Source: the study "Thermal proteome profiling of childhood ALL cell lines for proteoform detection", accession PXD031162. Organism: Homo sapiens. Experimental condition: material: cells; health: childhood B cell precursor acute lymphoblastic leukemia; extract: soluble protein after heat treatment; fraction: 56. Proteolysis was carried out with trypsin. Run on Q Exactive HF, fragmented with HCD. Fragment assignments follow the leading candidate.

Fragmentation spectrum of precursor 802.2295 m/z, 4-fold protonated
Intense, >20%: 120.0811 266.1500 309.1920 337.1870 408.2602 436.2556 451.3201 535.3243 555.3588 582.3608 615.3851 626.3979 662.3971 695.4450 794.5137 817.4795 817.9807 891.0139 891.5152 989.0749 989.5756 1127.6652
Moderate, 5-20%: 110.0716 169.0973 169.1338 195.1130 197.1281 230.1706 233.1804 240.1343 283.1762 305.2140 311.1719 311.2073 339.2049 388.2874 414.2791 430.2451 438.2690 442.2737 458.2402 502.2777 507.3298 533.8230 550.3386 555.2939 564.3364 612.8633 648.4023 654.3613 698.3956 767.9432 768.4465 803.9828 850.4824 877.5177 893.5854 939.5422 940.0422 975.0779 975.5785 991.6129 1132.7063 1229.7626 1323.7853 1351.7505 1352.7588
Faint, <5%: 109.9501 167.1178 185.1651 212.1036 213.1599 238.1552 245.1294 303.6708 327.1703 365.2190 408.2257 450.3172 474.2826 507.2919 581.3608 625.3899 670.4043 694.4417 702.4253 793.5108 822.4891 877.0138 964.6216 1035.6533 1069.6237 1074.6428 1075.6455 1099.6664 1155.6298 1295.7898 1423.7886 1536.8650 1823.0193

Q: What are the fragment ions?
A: 451.3201 (y1 +K[TMTpro]), 582.3608 (y2 +M), 695.4450 (y3 +L), 794.5137 (y4 +V), 893.5854 (y5 +V), 964.6216 (y6 +A), 1035.6533 (y7 +A), 1132.7063 (y8 +P), 1229.7626 (y9 +P), 615.3851 (y9++), 442.2737 (b1 +[TMTpro]-H), 555.3588 (b2 +L), 626.3979 (b3 +A), 877.5177 (b6 +PPG), 1127.6652 (b8 +LH), 564.3364 (b8++), 612.8633 (b9++ +P), 1323.7853 (b10 +V), 662.3971 (b10++), 474.2826 (b11+++ +P), 767.9432 (b13++ +GG), 817.4795 (b14++ +V), 891.0139 (b15++ +F), 939.5422 (b16++ +P), 989.0749 (b17++ +V), 414.2791 (a1), 1099.6664 (a8), 1295.7898 (a10), 167.1178 (int(PP-CO)), 169.0973 (int(AP)), 169.1338 (int(PV-CO)), 185.1651 (int(VL-CO)), 195.1130 (int(PP)), 197.1281 (int(PV)), 212.1036 (int(PGG)), 213.1599 (int(VL)), 240.1343 (int(PAA)), 245.1294 (int(FP)), 266.1500 (int(APP)), 311.1719 (int(VPGG)), 337.1870 (int(PPAA)), 339.2049 (int(PAAV)), 365.2190 (int(PPGL)), 408.2257 (int(PVPGG)), 436.2556 (int(PPAAV)), 438.2690 (int(PAAVV)), 458.2402 (int(PGGVF)), 502.2777 (int(PPGLH)), 507.2919 (int(PVPGGV)), 535.3243 (int(PPAAVV)), 555.2939 (int(PGGVFP)), 110.0716 (imm. H), 120.0811 (imm. F), 305.2140 (intact tag), 768.4465 (b13++ iso1), 817.9807 (b14++ iso1), 891.5152 (b15++ iso1), 940.0422 (b16++ iso1), 989.5756 (b17++ iso1)

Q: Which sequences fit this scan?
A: [TMTpro]-HLAPPGLHPVPGGVFPVPPAAVVLMK[TMTpro]
Match probability: 0.99